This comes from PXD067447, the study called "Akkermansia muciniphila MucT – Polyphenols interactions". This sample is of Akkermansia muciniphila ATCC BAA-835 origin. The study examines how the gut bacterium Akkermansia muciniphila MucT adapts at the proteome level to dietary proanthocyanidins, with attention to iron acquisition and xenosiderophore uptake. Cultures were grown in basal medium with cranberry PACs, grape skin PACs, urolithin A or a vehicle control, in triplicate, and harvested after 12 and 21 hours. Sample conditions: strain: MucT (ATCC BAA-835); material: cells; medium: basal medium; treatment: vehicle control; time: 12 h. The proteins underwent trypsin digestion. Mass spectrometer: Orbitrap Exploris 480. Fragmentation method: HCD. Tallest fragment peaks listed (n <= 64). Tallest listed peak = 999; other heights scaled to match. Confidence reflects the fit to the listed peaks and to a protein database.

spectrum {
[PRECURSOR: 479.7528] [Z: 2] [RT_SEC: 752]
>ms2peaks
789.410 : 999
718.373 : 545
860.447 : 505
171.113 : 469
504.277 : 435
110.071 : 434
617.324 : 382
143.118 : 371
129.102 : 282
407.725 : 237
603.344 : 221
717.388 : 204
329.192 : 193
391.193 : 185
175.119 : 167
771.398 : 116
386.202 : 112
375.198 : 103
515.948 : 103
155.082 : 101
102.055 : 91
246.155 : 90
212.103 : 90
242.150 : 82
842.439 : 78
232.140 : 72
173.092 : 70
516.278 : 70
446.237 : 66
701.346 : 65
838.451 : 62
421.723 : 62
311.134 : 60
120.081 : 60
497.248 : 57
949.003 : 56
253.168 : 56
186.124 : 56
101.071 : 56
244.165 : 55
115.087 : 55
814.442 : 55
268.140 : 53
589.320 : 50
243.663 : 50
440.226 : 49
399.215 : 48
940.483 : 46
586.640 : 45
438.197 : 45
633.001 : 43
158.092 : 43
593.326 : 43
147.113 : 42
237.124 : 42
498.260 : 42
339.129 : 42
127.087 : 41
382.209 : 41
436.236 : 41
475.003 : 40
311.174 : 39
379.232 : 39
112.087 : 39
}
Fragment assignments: 175.12 = y1; 391.19 = y3; 504.28 = y4; 603.34 = y5; 717.39 = y6; 814.44 = y7; 407.73 = y7^2; 436.24 = y8^2; 158.09 = y1-17; 399.22 = y7-17^2; 339.13 = b4-17; 438.20 = b5-17; 311.17 = internal PNV; 102.06 = Imm-E; 112.09 = Imm-R-17
Sequence: SGPNVISER (leaning, 75%) / SGPNVLSER (doubtful, 20%)
These differ only by I and L, which have the same mass.
Observed mass: 957.491 Da